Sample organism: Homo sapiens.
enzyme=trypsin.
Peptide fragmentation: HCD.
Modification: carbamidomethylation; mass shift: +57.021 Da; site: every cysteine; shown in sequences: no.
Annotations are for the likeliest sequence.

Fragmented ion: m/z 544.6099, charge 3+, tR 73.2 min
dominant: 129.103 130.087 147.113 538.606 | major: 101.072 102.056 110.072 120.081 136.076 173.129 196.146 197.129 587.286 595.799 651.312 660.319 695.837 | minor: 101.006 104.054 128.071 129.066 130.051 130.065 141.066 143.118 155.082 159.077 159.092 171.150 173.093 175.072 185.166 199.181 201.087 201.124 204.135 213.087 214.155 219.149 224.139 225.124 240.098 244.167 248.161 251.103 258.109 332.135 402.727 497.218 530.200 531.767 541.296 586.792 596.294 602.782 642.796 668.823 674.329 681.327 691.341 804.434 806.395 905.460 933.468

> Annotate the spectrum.
a1 101.072 | immonium E 102.056 | immonium M 104.054 | y1-H2O 129.103 | y1-NH3 130.087 | y1 147.113 | internal AE-CO 173.093 | internal AE 201.087 | a2 214.155 | b2-H2O 224.139 | b2-NH3 225.124 | internal EQ-H2O 240.098 | internal EQ 258.109 | y6++ 402.727 | y8++ 531.767 | precursor-H2O+++ 538.606 | y9-H2O++ 586.792 | y9-NH3++ 587.286 | y9++ 595.799 | y10-H2O++ 651.312 | y10++ 660.319 | b11-H2O++ 668.823 | y5-NH3 674.329 | b6-H2O 681.327 | y11++ 695.837 | y6 804.434 | y7 933.468

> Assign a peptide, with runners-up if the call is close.
QLAEQEELERQMK - firm

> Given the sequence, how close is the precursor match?
We calculate m/z 544.6068, so the error is +5.8 ppm.

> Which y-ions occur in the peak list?
y1, y6, y7, y8, y9, y10 and y11.